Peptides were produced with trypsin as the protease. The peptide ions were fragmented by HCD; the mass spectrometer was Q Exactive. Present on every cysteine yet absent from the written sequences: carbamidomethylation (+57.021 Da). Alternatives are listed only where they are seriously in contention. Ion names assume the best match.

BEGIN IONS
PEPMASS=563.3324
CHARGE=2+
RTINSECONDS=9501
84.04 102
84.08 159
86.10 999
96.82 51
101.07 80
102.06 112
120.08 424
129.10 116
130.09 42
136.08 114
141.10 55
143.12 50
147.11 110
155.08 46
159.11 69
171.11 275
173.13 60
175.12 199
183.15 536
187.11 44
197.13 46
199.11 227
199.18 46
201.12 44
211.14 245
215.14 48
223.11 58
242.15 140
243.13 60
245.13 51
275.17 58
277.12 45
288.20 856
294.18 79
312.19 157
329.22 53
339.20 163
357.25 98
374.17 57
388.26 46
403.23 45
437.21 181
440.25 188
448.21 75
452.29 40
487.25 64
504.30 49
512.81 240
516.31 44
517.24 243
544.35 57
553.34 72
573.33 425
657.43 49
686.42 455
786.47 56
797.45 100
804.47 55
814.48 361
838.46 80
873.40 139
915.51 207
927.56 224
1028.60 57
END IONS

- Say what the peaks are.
  175.12,y1 +R
288.20,y2 +L
403.23,y3 +D
516.31,y4 +L
573.33,y5 +G
686.42,y6 +L
814.48,y7 +Q
927.56,y8 +L
512.81,y9²⁺ +P
199.11,b2 +TP
312.19,b3 +L
440.25,b4 +Q
553.34,b5 +L
838.46,b8 +GLD
797.45,y7-NH3
504.30,y9-NH3²⁺
294.18,b3-H2O
171.11,a2
183.15,int(PL-CO)
211.14,int(PL)
242.15,int(LQ)
339.20,int(PLQ)
452.29,int(PLQL)
84.04,immonium Q-NH3
86.10,immonium L/I
101.07,immonium Q

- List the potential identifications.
  TPLQLGLDLR 99%

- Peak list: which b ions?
  b2, b3, b4, b5 and b8.

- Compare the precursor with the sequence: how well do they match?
  A theoretical m/z of 563.3350 puts the error at -4.5 ppm.